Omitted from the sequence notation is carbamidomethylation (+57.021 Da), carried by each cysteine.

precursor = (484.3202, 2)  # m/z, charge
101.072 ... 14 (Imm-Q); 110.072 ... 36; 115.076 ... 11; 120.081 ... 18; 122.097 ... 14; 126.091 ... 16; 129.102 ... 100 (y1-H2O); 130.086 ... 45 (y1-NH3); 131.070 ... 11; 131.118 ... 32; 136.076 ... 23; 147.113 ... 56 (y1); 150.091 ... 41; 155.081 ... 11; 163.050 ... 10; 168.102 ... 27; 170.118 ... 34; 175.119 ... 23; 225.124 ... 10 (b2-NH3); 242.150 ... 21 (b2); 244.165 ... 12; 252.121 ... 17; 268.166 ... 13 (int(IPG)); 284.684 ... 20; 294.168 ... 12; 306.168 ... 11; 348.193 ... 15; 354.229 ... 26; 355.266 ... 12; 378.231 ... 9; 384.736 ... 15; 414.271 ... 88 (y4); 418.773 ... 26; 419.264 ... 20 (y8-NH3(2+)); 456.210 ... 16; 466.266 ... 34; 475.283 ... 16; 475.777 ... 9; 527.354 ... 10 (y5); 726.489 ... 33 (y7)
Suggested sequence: IQAKIPGLK
Match probability: 0.99
Modified residues: none | Theoretical neutral mass: 966.6226 Da | Intensity explained: 42% | Backbone bonds with an ion: 4 of 8

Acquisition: Sample: Homo sapiens. Sample details: material: cells; extract: streptavidin-enriched probe-labelled cysteine peptides; method: light/heavy isotopic azido-biotin labelling, quantification. Digestion: trypsin. Fragmentation mode: HCD.